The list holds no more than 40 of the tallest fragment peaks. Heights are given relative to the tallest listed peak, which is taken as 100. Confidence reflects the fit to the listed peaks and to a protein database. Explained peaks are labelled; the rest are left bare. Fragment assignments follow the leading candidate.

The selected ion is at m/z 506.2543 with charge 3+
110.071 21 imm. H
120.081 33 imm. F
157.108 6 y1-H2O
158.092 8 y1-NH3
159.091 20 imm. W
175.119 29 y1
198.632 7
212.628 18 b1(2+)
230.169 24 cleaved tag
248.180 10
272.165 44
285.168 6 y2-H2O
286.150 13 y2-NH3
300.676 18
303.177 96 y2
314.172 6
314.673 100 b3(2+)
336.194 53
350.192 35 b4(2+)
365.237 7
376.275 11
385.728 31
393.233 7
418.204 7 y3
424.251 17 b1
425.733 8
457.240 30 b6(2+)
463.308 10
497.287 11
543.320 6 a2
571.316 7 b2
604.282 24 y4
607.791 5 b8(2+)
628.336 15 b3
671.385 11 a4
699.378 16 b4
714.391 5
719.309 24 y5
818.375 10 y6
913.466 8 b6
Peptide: [TMT6plex]-H[Carbamidomethyl]FGAVDWDQR
Confidence: good
Next best: none in contention
Elemental formula: C65[13C]4H98N19[15N]O19
Error: -0.7 ppm
Share of listed intensity explained: 72%
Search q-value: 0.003
Protein: TonB-dependent receptor (D0Y83_06860, A0A5P6NAG9)
Residues: 962-971

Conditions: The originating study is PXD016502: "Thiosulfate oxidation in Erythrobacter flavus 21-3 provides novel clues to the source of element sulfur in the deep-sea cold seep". Sample organism: Qipengyuania flava. The sample: strain: 21-3; genome: CP032228; material: cells; genotype: wild type; medium: 2216E marine broth in artificial seawater. Enzymatic digestion was performed using trypsin. Instrument = Q Exactive Plus; fragmentation = HCD.